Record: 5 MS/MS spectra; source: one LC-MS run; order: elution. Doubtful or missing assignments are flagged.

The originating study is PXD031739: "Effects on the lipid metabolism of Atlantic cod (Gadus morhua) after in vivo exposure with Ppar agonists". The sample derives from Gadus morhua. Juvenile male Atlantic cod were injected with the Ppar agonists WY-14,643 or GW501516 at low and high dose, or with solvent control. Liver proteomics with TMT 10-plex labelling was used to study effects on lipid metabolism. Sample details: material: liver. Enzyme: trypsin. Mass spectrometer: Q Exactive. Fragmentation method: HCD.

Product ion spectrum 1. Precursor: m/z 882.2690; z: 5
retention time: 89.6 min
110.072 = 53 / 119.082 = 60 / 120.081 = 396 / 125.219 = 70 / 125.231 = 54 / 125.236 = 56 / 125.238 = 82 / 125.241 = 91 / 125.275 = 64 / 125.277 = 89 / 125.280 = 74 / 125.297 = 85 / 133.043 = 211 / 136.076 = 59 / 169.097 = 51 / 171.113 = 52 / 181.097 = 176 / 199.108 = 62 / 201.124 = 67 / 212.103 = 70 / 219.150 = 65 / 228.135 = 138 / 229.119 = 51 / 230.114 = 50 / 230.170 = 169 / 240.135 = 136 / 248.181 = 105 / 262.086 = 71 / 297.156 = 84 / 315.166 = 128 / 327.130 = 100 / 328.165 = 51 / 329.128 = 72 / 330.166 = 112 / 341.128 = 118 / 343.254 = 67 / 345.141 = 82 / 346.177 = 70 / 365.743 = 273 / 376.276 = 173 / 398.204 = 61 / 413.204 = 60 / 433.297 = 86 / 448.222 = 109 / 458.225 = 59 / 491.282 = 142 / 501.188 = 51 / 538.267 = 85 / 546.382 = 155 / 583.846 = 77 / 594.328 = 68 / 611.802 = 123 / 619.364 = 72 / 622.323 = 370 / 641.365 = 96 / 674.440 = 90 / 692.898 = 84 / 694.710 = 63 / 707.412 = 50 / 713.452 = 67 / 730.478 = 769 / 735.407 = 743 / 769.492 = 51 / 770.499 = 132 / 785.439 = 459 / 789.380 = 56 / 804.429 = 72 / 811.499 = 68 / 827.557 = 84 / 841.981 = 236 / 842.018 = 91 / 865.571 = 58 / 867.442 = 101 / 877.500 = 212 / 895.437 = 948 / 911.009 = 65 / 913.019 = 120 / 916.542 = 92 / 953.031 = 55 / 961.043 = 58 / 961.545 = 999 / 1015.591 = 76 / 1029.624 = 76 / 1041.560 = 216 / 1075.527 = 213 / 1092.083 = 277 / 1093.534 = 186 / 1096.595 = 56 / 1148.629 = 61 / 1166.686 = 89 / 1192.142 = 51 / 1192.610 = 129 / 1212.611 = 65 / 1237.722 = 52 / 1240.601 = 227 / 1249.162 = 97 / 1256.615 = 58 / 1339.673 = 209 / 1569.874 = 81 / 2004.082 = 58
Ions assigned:
376.276 y1
730.478 y4
365.743 y4++
916.542 y6
1029.624 y7
1166.686 y8
583.846 y8++
1237.722 y9
619.364 y9++
692.898 y10++
1569.874 y12
785.439 y12++
841.981 y13++
877.500 y14++
913.019 y15++
961.545 y16++
641.365 y16+++
1041.560 y17++
694.710 y17+++
1092.083 y18++
1148.629 y19++
1192.142 y20++
1249.162 y21++
491.282 b2
622.323 b3
735.407 b4
895.437 b5
1093.534 b7
1240.601 b8
1339.673 b9
713.452 y4-NH3
953.031 y16-NH3++
1075.527 b7-H2O
594.328 a3
707.412 a4
867.442 a5
1212.611 a8
169.097 internal PA
171.113 internal LG
181.097 internal PT-H2O
199.108 internal PT
201.124 internal SL
212.103 internal QT-H2O
228.135 internal VQ
229.119 internal DI
230.114 internal QT
240.135 internal PAA
262.086 internal TC[+57.0215]
297.156 internal INS-H2O
315.166 internal INS
327.130 internal QTD-H2O
328.165 internal PTF-H2O
329.128 internal C[+57.0215]PA
330.166 internal TDI
345.141 internal QTD
346.177 internal PTF
458.225 internal QTDI
110.072 Imm-H
120.081 Imm-F
133.043 Imm-C(cam)
230.170 cleaved tag
Call: [+229.1629]-FNMIC[+57.0215]PTFVQTDIINSLTC[+57.0215]PAALGQFAHLADPTRK[+229.1629] at M+1 - 85%
Mods: a TMT 6/10/11-plex tag on the N-terminus, carbamidomethylation on C5, carbamidomethylation on C19 and a TMT 6/10/11-plex tag on K35
Chemical formula: C191[13C]8H315N49[15N]2O55S3
Measured neutral mass: 4406.309 Da (M+1 peak)

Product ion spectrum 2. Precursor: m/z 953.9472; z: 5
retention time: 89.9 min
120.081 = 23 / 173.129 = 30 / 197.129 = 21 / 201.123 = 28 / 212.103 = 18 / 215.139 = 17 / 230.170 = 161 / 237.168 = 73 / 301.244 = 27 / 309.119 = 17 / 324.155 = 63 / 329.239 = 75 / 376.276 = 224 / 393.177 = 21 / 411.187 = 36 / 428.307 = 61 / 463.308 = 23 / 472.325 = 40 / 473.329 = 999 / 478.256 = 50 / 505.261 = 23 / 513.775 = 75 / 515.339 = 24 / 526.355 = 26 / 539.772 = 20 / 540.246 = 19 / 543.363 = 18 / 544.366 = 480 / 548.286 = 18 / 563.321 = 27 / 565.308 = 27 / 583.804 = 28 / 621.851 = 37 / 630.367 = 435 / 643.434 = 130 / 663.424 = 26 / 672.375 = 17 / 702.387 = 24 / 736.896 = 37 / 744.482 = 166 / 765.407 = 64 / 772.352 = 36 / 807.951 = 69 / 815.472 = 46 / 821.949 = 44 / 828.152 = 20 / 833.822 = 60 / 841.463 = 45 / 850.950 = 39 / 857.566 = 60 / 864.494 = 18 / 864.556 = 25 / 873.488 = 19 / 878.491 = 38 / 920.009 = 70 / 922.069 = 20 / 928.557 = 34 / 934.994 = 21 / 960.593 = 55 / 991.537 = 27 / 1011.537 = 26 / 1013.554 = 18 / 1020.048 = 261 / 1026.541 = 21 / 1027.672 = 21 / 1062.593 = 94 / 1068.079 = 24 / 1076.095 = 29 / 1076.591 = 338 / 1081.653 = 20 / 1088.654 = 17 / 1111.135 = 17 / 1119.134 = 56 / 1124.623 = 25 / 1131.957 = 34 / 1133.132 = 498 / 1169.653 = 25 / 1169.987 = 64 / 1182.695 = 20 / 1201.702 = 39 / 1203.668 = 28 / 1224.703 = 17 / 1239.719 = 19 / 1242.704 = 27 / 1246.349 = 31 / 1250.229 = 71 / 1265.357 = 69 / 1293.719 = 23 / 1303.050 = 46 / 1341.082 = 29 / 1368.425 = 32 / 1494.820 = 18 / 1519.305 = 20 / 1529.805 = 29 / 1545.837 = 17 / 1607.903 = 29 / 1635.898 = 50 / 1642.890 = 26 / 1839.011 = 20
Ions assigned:
376.276 y1
473.329 y2
237.168 y2++
544.366 y3
643.434 y4
744.482 y5
857.566 y6
1027.672 y8
864.556 y12++
922.069 y13++
1088.654 y16++
1201.702 y18++
1250.229 y19++
833.822 y19+++
329.239 b1
428.307 b2
515.339 b3
630.367 b4
841.463 b6
1026.541 b8
850.950 b14++
934.994 b16++
991.537 b17++
1020.048 b18++
1076.591 b19++
1133.132 b20++
1131.957 b28+++
1169.653 b29+++
1246.349 b31+++
1265.357 b32+++
1303.050 b33+++
526.355 y3-H2O
1011.537 b18-NH3++
1068.079 b19-NH3++
1124.623 b20-NH3++
301.244 a1
173.129 internal TV-CO
197.129 internal LT-H2O
201.123 internal TV
212.103 internal PN
215.139 internal LT
324.155 internal PPE
411.187 internal PPES
120.081 Imm-F
230.170 cleaved tag
1169.987 b29+++ M+1
Call: [+229.1629]-VVSDPNNASAFVNRPALGILPPESFVDK[+229.1629]LTEGLLTVAPK[+229.1629] at M+2 - 99%
Mods: a TMT 6/10/11-plex tag on the N-terminus, a TMT 6/10/11-plex tag on K28 and a TMT 6/10/11-plex tag on K39
Chemical formula: C209[13C]12H359N50[15N]3O62
Measured neutral mass: 4764.700 Da (M+2 peak)

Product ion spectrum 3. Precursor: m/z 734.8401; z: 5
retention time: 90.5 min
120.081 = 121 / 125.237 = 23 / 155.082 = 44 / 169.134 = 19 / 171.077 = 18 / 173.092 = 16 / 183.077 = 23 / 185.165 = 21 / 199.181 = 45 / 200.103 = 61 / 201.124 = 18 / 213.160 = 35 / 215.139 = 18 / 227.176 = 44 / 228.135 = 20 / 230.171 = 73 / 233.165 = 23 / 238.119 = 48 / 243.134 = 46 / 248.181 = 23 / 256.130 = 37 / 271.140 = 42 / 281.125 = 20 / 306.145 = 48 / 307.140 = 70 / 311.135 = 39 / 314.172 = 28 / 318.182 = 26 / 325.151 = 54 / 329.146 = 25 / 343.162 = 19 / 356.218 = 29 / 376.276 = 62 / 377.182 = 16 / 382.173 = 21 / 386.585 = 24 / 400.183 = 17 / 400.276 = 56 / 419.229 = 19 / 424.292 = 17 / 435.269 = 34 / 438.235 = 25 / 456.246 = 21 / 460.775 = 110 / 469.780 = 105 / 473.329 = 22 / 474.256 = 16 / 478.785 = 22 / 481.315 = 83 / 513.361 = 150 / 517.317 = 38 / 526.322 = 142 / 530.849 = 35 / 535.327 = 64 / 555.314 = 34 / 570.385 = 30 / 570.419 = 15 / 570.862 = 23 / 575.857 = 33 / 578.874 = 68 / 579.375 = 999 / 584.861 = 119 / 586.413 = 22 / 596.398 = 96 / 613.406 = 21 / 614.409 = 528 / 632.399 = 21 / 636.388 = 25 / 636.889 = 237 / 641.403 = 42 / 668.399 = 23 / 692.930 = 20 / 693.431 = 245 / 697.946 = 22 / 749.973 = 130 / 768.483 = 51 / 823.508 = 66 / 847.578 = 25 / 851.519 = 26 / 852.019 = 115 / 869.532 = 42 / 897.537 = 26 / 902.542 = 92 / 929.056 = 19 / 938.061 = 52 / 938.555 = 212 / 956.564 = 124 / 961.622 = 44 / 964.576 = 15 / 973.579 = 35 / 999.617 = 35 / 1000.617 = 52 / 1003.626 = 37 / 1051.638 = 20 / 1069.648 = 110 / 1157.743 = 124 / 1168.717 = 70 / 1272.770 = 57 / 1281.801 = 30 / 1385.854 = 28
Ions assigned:
376.276 y1
847.578 y3
424.292 y3++
961.622 y4
481.315 y4++
530.849 y5++
1157.743 y6
579.375 y6++
386.585 y6+++
1272.770 y7
636.889 y7++
1385.854 y8
693.431 y8++
749.973 y9++
823.508 y10++
852.019 y11++
902.542 y12++
938.061 y13++
973.579 y14++
400.276 b2
513.361 b3
614.409 b4
768.483 b6
869.532 b7
956.564 b8
1069.648 b9
1168.717 b10
1281.801 b11
570.862 y6-NH3++
929.056 y13-H2O++
964.576 y14-H2O++
596.398 b4-H2O
851.519 b7-H2O
938.555 b8-H2O
1051.638 b9-H2O
586.413 a4
155.082 internal PG
173.092 internal AT
185.165 internal LV-CO
199.181 internal LL-CO
200.103 internal AQ
201.124 internal SL
213.160 internal LV
215.139 internal LT
227.176 internal LL
238.119 internal TPG-H2O
243.134 internal LE
256.130 internal TPG
271.140 internal AQA
306.145 internal TGF
311.135 internal EAQ-H2O
314.172 internal LEA
318.182 internal GFI
329.146 internal EAQ
343.162 internal PGTS
356.218 internal LLE
377.182 internal ATGF
400.183 internal EAQA
419.229 internal TGFI
456.246 internal PGTSL
555.314 internal PGTSLV
120.081 Imm-F
230.171 cleaved tag
Call: [+229.1629]-GLLTPGTSLVLLEAQAATGFIIDPVNNK[+229.1629]K[+229.1629] at M+2 - 99%
Mods: a TMT 6/10/11-plex tag on the N-terminus, a TMT 6/10/11-plex tag on K28 and a TMT 6/10/11-plex tag on K29
Chemical formula: C159[13C]12H286N37[15N]3O47
Measured neutral mass: 3669.164 Da (M+2 peak)

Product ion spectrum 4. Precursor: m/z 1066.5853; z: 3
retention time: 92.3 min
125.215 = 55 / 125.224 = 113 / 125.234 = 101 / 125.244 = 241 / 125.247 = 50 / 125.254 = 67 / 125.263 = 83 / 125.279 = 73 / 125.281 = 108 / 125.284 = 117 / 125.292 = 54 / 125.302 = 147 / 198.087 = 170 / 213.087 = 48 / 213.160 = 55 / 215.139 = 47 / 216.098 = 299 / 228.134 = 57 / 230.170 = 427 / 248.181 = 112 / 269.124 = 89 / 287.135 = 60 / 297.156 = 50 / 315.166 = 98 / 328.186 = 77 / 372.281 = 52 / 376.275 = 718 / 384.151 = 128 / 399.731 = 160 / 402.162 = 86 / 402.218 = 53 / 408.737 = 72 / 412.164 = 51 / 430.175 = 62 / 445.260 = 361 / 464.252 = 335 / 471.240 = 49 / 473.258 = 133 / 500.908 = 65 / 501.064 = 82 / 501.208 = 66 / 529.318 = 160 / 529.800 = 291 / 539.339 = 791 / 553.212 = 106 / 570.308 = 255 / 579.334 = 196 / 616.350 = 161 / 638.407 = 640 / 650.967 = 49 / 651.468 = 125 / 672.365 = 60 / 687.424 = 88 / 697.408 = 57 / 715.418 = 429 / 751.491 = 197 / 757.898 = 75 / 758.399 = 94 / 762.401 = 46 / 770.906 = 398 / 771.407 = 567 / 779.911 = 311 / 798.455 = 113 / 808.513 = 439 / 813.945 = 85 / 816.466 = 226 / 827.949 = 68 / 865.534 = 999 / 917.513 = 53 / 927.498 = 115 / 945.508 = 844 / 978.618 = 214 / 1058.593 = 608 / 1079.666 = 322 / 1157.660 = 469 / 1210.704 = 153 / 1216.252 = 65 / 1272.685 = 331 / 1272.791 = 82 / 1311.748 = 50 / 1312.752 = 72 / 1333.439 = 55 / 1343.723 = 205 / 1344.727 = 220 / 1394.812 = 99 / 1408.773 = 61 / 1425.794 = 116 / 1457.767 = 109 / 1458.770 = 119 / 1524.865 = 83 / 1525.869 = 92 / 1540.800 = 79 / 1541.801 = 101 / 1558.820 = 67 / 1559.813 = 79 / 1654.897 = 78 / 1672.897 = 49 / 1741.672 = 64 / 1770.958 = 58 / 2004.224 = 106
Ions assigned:
376.275 y1
539.339 y2
638.407 y3
751.491 y4
808.513 y5
865.534 y6
978.618 y7
1079.666 y8
1210.704 y9
1311.748 y10
1425.794 y11
1524.865 y12
529.318 b3
616.350 b4
715.418 b5
816.466 b6
945.508 b7
1058.593 b8
1157.660 b9
1272.685 b10
1343.723 b11
1457.767 b12
1558.820 b13
1770.958 b15
1408.773 y11-NH3
697.408 b5-H2O
798.455 b6-H2O
927.498 b7-H2O
1540.800 b13-H2O
1541.801 b13-NH3
372.281 a2
687.424 a5
917.513 a7
198.087 internal NT-H2O
213.160 internal LV
215.139 internal TI
216.098 internal NT
228.134 internal LGG
269.124 internal ANT-H2O
287.135 internal ANT
297.156 internal VNT-H2O
315.166 internal VNT
328.186 internal LVD
402.162 internal DANT
230.170 cleaved tag
1312.752 y10 M+1
1344.727 b11 M+1
1458.770 b12 M+1
1525.869 y12 M+1
1559.813 b13 M+1
Call: [+229.1629]-GIESVTELVDANTIVNTMTLGGIVYK[+229.1629] at M+2 - 75% / [+229.1629]-GIESVTELVDANTIVN[+0.9840]TMTLGGIVYK[+229.1629] at M+1 - 15%
The 1 Da shift has two readings: isotope or deamidation.
Measured neutral mass: 3196.734 Da (M+2 peak)

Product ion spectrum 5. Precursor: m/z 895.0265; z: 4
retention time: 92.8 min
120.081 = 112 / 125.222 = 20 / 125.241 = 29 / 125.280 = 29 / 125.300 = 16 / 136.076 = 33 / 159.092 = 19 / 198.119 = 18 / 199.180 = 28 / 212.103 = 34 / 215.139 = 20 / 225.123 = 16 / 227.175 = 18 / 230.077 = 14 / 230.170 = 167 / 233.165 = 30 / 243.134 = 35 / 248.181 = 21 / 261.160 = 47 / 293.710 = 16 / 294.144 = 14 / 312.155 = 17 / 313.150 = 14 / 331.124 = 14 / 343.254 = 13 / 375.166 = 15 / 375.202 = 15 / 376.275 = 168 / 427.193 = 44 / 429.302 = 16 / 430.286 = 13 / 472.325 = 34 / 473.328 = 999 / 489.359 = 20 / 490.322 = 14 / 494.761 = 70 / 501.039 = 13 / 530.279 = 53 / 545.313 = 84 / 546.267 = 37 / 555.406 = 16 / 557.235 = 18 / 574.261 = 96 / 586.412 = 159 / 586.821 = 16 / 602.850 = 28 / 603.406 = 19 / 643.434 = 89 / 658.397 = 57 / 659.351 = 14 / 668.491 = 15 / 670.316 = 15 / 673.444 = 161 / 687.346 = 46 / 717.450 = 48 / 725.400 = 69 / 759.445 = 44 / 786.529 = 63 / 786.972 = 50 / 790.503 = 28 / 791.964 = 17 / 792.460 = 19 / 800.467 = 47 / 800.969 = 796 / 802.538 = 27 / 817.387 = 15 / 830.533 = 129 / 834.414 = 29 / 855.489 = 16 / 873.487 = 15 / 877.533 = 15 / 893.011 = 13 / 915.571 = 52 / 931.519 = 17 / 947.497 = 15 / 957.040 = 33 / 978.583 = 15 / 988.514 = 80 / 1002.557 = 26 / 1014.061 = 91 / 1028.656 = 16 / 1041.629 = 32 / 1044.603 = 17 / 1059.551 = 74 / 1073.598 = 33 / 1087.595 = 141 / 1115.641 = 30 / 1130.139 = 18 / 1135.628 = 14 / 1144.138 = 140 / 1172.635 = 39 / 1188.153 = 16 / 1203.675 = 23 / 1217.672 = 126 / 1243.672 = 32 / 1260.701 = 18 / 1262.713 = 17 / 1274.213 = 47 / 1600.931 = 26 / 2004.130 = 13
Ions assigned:
376.275 y1
473.328 y2
586.412 y3
293.710 y3++
673.444 y4
786.529 y5
915.571 y6
1028.656 y7
430.286 b2
545.313 b3
658.397 b4
759.445 b5
873.487 b6
988.514 b7
1059.551 b8
1172.635 b9
1243.672 b10
1600.931 b11
800.969 b11++
893.011 b13++
957.040 b14++
1014.061 b15++
1087.595 b16++
1144.138 b17++
1217.672 b18++
1274.213 b19++
791.964 b11-H2O++
792.460 b11-NH3++
1135.628 b17-NH3++
199.180 internal LI-CO
215.139 internal LT
225.123 internal IE-H2O
227.175 internal LI
230.077 internal ND
233.165 internal FL-CO
243.134 internal IE
261.160 internal FL
313.150 internal PSQ
331.124 internal TND
375.202 internal NFL
427.193 internal PSQN
429.302 internal AK[+229.1629]
574.261 internal PSQNF
687.346 internal PSQNFL
120.081 Imm-F
230.170 cleaved tag
Call: [+229.1629]-SLDLTNDALAK[+229.1629]PSQNFLFLIELSLPK[+229.1629] at M+2 - 99%
Mods: a TMT 6/10/11-plex tag on the N-terminus, a TMT 6/10/11-plex tag on K11 and a TMT 6/10/11-plex tag on K26
Chemical formula: C157[13C]12H275N34[15N]3O46
Measured neutral mass: 3576.077 Da (M+2 peak)